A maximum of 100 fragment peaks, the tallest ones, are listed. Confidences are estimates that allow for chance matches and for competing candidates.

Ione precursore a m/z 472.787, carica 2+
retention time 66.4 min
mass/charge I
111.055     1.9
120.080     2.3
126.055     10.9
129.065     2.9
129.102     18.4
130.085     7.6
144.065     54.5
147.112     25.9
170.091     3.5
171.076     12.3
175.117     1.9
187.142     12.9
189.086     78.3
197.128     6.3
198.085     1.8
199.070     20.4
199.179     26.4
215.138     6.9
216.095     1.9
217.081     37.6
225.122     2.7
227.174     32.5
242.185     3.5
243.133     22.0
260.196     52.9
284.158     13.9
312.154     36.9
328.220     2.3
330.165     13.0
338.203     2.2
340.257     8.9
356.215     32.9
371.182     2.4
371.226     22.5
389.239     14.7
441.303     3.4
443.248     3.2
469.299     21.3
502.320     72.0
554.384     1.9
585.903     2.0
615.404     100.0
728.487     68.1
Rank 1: EVTIEIIK 80%; else EVTIIEIK 10%
The order of two neighbouring residues is in doubt.
Labelled peaks for the leading candidate: 615.404 y5 | 502.320 y4 | 260.196 y2 | 312.154 b3-18 | 356.215 internal IEI | 147.112 y1 | 469.299 internal IEII | 129.102 y1-18 | 330.165 b3 | 130.085 y1-17 | 242.185 y2-18 | 443.248 b4 | 338.203 internal IEI-18

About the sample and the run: Taxon: Vibrio cholerae O1 biovar El Tor str. N16961. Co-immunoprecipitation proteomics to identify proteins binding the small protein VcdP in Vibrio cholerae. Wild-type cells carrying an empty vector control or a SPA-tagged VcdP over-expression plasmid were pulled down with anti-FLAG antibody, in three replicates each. Proteolytic enzyme: trypsin. Fragmentation: HCD; instrument: Q Exactive Plus.